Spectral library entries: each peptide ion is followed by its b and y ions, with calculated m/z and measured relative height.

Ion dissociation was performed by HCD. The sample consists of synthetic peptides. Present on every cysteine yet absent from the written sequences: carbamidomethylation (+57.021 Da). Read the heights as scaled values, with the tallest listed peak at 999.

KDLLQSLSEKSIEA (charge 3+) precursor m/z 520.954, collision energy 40
<pre>
- (219.098,109) (y2+)
- (244.129,652) (b2+)
- (299.682,87) (b5++)
- (343.198,65) (b6++)
- (357.213,999) (b3+)
- (470.297,956) (b4+)
- (547.309,261) (y5+)
- (598.356,326) (b5+)
- (615.340,130) (b11++)
- (676.351,109) (y6+)
- (685.388,500) (b6+)
- (763.383,456) (y7+)
- (798.472,152) (b7+)
- (876.467,43) (y8+)
- (885.504,43) (b8+)
- (963.499,22) (y9+)
- (1014.547,130) (b9+)
</pre>

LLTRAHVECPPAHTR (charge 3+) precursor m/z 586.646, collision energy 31
<pre>
- (175.119,80) (y1+)
- (227.175,60) (b2+)
- (276.167,30) (y2+)
- (291.161,100) (y5++)
- (339.688,619) (y6++)
- (346.714,400) (b6++)
- (396.248,230) (b7++)
- (413.226,70) (y3+)
- (419.703,100) (y7++)
- (460.769,440) (b8++)
- (484.263,80) (y4+)
- (484.324,10) (b4+)
- (533.759,30) (y9++)
- (540.785,350) (b9++)
- (555.361,30) (b5+)
- (581.315,799) (y5+)
- (589.311,100) (b10++)
- (637.807,10) (y11++)
- (678.368,999) (y6+)
- (692.420,529) (b6+)
- (741.885,20) (b13++)
- (766.381,210) (y13++)
- (791.489,90) (b7+)
- (822.923,90) (y14++)
- (838.399,310) (y7+)
- (920.531,160) (b8+)
- (967.441,200) (y8+)
- (1066.510,30) (y9+)
- (1080.562,100) (b9+)
</pre>

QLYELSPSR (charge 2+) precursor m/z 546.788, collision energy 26
<pre>
- (175.119,40) (y1+)
- (242.150,280) (b2+)
- (262.151,20) (y2+)
- (344.685,10) (y6++)
- (359.204,380) (y3+)
- (405.213,80) (b3+)
- (426.217,70) (y7++)
- (446.236,789) (y4+)
- (482.759,20) (y8++)
- (534.256,50) (b4+)
- (559.320,689) (y5+)
- (647.340,10) (b5+)
- (688.362,500) (y6+)
- (734.372,10) (b6+)
- (851.426,999) (y7+)
- (964.510,70) (y8+)
</pre>

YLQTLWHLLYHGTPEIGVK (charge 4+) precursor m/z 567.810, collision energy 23
<pre>
- (147.113,23) (y1+)
- (277.155,302) (b2+)
- (321.695,23) (y6++)
- (405.213,46) (b3+)
- (490.263,23) (b11+++)
- (509.270,46) (b12+++)
- (542.952,46) (b13+++)
- (550.631,46) (y14+++)
- (588.326,46) (y15+++)
- (607.332,23) (y11++)
- (622.009,302) (y16+++)
- (642.382,93) (y6+)
- (663.874,70) (y12++)
- (664.695,999) (y17+++)
- (702.390,279) (y18+++)
- (732.404,46) (y13++)
- (800.451,46) (y8+)
- (825.444,46) (y14++)
- (932.509,46) (y16++)
</pre>

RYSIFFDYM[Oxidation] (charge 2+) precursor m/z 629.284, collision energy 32
<pre>
- (166.053,729) (y1+)
- (320.172,10) (b2+)
- (329.117,320) (y2+)
- (407.204,40) (b3+)
- (444.144,40) (y3+)
- (520.288,160) (b4+)
- (591.212,20) (y4+)
- (667.356,260) (b5+)
- (814.425,170) (b6+)
- (929.452,999) (b7+)
- (1092.515,120) (b8+)
</pre>

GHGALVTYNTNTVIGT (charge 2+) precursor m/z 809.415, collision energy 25
<pre>
- (120.066,59) (y1+)
- (177.087,83) (y2+)
- (195.088,95) (b2+)
- (252.109,36) (b3+)
- (290.171,357) (y3+)
- (323.146,83) (b4+)
- (389.239,71) (y4+)
- (436.230,155) (b5+)
- (457.230,12) (b9++)
- (490.287,24) (y5+)
- (507.754,59) (b10++)
- (535.299,392) (b6+)
- (564.775,71) (b11++)
- (615.299,999) (b12++)
- (636.346,143) (b7+)
- (664.833,404) (b13++)
- (705.378,12) (y7+)
- (721.375,274) (b14++)
- (749.886,95) (b15++)
- (799.410,119) (b8+)
- (819.421,24) (y8+)
- (913.453,95) (b9+)
- (982.484,12) (y9+)
- (1014.500,83) (b10+)
- (1083.532,24) (y10+)
- (1128.543,83) (b11+)
- (1229.591,202) (b12+)
- (1328.659,595) (b13+)
- (1441.743,59) (b14+)
</pre>